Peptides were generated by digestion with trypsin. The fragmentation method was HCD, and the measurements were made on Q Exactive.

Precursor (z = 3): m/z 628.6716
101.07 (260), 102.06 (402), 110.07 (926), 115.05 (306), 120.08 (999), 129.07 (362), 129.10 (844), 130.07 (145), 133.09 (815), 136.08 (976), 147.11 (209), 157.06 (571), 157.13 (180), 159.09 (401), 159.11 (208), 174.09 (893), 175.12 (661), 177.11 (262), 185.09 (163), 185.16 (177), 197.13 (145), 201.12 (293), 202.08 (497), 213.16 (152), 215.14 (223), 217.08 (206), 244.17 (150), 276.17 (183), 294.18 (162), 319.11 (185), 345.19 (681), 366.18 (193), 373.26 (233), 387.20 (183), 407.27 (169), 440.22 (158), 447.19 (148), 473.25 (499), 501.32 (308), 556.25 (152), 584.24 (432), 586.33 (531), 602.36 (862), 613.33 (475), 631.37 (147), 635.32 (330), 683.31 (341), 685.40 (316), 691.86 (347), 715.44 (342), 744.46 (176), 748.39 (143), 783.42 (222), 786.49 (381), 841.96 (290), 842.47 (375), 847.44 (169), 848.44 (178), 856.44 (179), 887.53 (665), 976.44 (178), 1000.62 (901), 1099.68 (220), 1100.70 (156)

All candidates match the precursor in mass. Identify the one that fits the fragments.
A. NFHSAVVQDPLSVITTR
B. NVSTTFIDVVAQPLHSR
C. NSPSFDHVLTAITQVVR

Best fit: C
b and y ions that find a matching peak: 2 for A, 1 for B and 11 for C.

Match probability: 99%
Fragment ions: y1 at 175.12; y3 at 373.26; y4 at 501.32; y5 at 602.36; y6 at 715.44; y7 at 786.49; y8 at 887.53; y9 at 1000.62; y10 at 1099.68; y15²⁺ at 841.96; b2 at 202.08; a2 at 174.09; int. PSFD at 447.19; int. PSFDH at 584.24; int. PSFDHV at 683.31; Imm-Q at 101.07; Imm-H at 110.07; Imm-F at 120.08; y15²⁺ 13C at 842.47